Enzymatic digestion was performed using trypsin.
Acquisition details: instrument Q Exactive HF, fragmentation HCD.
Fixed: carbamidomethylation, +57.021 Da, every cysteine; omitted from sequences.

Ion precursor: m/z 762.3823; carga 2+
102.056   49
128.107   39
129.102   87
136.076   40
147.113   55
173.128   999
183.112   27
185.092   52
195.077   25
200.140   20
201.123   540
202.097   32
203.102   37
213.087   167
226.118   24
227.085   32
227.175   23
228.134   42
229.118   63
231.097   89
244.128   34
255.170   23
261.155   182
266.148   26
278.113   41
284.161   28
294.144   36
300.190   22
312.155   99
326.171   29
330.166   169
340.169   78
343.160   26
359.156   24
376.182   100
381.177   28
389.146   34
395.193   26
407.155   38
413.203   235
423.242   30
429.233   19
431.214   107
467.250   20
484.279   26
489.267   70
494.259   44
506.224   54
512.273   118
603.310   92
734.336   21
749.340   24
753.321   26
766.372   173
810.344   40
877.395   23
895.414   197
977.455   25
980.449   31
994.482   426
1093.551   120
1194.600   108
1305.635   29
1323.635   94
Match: SIETVVEYNLDNK (confidence 99%)
Calculated mass: 1522.7515 Da
Intensity explained: 87%
Cleavages seen: 11 of 12
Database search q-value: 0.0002
Precursor neutral mass: 1522.750 Da
Residues whose order the peaks leave open: S1-I2
Interpreted peaks:
mz,ion
102.06,immonium E
129.10,y1-H2O
136.08,immonium Y
147.11,y1
173.13,a2
183.11,b2-H2O
200.14,int(NL-CO)
201.12,b2
203.10,int(ET-CO)
213.09,int(ET-H2O)
228.13,int(NL)
229.12,int(VE)
231.10,int(ET)
244.13,y2-NH3
261.16,y2
278.11,int(YN)
300.19,int(TVV)
312.16,b3-H2O
330.17,b3
343.16,int(NLD)
359.16,y3-NH3
376.18,y3
389.15,int(EYN-H2O)
407.16,int(EYN)
413.20,b4-H2O
429.23,int(ETVV)
431.21,b4
489.27,y4
506.22,int(VEYN)
512.27,b5-H2O
603.31,y5
749.34,y6-NH3
766.37,y6
895.41,y7
977.46,y8-NH3
994.48,y8
1093.55,y9
1194.60,y10
1305.64,y11-H2O
1323.64,y11